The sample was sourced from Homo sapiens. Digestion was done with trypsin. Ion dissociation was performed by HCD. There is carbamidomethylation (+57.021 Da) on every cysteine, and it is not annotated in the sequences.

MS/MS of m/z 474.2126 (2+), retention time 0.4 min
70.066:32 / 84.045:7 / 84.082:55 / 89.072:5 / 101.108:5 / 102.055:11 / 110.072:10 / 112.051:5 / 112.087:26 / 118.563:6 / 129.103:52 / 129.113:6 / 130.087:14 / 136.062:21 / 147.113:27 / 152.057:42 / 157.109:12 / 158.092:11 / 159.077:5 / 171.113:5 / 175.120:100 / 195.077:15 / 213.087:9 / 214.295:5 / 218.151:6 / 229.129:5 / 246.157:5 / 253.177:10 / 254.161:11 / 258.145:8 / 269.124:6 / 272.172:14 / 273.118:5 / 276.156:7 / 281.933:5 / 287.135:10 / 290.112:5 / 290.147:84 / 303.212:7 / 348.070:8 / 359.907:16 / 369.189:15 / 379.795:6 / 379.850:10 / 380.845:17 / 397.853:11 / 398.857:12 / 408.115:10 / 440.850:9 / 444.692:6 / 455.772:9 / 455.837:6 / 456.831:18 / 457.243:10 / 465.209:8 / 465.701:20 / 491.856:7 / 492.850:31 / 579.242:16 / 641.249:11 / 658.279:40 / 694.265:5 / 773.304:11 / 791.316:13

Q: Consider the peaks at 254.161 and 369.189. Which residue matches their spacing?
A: Observed difference: 115.028. Matching residue: aspartate (D). Residue mass: 115.027.

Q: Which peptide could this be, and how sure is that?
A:
* RPDSSDDR 0.99

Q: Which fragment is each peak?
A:
175.12 → y1
290.15 → y2
658.28 → b6
70.07 → immonium P
112.09 → immonium R-NH3
465.70 → prec-NH3²⁺
579.24 → y5
369.19 → b3
791.32 → y7
157.11 → y1-H2O
773.30 → b7
158.09 → y1-NH3
641.25 → b6-NH3
254.16 → b2
465.21 → prec-H2O²⁺
129.11 → a1
273.12 → y2-NH3
694.27 → y6

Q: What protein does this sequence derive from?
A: Zinc finger RNA-binding protein (ZFR, Q96KR1), residues 718 to 725.

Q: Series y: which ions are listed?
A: y1, y2, y5, y6 and y7.

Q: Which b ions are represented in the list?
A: b2, b3, b6 and b7.

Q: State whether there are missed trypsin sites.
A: Zero.